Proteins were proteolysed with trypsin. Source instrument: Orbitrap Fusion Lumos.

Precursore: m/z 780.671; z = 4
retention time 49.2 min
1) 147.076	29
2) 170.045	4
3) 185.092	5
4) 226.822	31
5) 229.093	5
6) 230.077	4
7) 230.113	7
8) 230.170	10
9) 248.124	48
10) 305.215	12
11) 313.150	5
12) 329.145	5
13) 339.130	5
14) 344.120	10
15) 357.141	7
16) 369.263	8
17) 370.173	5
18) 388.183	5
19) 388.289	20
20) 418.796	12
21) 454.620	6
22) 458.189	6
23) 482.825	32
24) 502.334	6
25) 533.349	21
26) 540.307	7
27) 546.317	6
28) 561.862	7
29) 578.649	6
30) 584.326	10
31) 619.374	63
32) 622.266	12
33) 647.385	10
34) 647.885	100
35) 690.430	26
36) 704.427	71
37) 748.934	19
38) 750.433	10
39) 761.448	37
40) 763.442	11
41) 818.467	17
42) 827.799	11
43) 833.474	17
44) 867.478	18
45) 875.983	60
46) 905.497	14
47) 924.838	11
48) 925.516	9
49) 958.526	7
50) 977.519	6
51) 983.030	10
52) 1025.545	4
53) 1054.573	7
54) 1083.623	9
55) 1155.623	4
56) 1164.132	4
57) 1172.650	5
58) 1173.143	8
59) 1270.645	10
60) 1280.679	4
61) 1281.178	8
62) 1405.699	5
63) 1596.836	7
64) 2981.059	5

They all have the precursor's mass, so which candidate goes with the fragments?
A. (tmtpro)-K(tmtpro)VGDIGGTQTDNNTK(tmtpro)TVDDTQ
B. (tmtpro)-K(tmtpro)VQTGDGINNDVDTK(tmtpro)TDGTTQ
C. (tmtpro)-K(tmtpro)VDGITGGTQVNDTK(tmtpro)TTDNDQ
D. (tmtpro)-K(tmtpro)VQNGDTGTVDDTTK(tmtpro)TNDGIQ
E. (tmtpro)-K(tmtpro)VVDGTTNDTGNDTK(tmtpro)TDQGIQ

B fits best. A count of matched b and y ions gives 4 for A, 21 for B, 3 for C, 5 for D and 3 for E.

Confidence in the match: near certain
Peaks accounted for: 147.076 [y1], 229.093 [int(NN)], 230.077 [int(ND)], 230.113 [y2-H2O], 248.124 [y2], 305.215 [cleaved tag], 329.145 [int(NDV)], 344.120 [int(NND)], 369.263 [b1^2], 388.183 [y4-H2O], 418.796 [b2^2], 482.825 [b3^2], 533.349 [b4^2], 561.862 [b5^2], 619.374 [b6^2], 622.266 [y6], 647.885 [b7^2], 704.427 [b8^2], 750.433 [int(DTK(tmtpro)T)], 761.448 [b9^2], 818.467 [b10^2], 833.474 [b15^3], 867.478 [b11-NH3^2], 875.983 [b11^2], 905.497 [b17^3], 925.516 [b12^2], 983.030 [b13^2], 1054.573 [y7], 1155.623 [y8], 1270.645 [y9]